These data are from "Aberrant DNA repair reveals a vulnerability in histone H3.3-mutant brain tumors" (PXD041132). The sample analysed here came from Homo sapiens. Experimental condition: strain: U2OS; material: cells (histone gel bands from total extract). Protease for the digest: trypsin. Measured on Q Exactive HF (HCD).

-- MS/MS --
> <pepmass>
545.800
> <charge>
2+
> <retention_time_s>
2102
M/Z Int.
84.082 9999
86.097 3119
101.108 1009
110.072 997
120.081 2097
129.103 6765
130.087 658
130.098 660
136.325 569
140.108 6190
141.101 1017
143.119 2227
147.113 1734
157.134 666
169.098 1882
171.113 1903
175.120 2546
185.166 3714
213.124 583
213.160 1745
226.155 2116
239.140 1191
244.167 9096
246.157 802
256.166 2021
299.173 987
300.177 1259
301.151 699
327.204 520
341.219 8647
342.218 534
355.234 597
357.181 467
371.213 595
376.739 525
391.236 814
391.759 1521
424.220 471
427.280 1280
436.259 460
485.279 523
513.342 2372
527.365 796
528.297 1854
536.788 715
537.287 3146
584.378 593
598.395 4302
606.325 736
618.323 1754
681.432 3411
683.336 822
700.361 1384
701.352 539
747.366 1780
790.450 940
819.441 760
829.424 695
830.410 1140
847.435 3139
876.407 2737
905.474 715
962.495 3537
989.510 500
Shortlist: {"KGDK[Propionyl]TNFPK": "90%"}
Theoretical neutral mass: 1089.5819 Da | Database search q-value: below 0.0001 | From protein: Peptidyl-prolyl cis-trans isomerase FKBP3 (FKBP3, Q00688) | Species: Homo sapiens | Observed mass: 1089.585 Da | Stretches of unproven order: T5-N6
What each peak is:
imm(K-NH3)	84.082
y2	244.167
y1-H2O	129.103
y8	962.495
precursor-NH3++	537.287
b7	847.435
y2-H2O	226.155
imm(F)	120.081
b2-NH3	169.098
y1	147.113
b6	700.361
b7-NH3	830.410
a1	101.108
y6	790.450
b6-NH3	683.336
y3	391.236
a7	819.441
y5	606.325
y7	905.474
precursor-H2O++	536.788
b3	301.151
b7-H2O	829.424
y1-NH3	130.087
b4	485.279
b7++	424.220
int. GDK[Propionyl]	357.181